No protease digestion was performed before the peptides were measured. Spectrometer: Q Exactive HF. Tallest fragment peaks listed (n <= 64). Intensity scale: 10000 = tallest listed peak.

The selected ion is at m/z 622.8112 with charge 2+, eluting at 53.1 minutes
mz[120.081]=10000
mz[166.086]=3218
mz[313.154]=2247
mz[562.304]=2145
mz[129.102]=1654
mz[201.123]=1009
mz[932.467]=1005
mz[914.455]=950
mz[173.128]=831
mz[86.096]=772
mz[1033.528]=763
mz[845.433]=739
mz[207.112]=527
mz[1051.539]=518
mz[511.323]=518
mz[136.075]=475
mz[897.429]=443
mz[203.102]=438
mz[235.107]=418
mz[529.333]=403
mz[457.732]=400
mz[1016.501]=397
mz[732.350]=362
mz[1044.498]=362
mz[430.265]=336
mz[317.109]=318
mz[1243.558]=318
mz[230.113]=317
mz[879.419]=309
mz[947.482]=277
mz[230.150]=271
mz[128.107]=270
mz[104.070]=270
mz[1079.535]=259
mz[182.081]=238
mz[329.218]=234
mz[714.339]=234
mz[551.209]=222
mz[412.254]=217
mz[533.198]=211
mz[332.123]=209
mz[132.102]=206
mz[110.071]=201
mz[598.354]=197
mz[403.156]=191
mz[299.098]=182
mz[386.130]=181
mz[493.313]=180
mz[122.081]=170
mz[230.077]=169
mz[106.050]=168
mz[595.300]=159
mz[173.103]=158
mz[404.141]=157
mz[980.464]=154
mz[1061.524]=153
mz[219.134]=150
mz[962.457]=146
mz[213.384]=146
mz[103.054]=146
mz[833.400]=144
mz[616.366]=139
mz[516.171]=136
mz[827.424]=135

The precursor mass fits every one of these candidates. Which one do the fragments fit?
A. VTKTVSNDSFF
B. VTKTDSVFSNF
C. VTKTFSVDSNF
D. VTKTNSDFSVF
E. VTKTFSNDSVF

A, i.e. VTKTVSNDSFF. Match counts for b and y ions: 11 for A, 6 for B, 6 for C, 7 for D and 7 for E.

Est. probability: 99%
Marked peaks:
* 166.086 = y1
* 313.154 = y2
* 1044.498 = y9
* 201.123 = b2
* 329.218 = b3
* 430.265 = b4
* 529.333 = b5
* 616.366 = b6
* 845.433 = b8
* 932.467 = b9
* 1079.535 = b10
* 412.254 = b4-H2O
* 511.323 = b5-H2O
* 598.354 = b6-H2O
* 827.424 = b8-H2O
* 914.455 = b9-H2O
* 457.732 = b9-H2O 2+
* 1061.524 = b10-H2O
* 173.128 = a2
* 1051.539 = a10
* 207.112 = SF-CO internal
* 230.077 = ND internal
* 230.150 = TK internal
* 235.107 = SF internal
* 299.098 = SND-H2O internal
* 317.109 = SND internal
* 404.141 = SNDS internal
* 120.081 = immonium F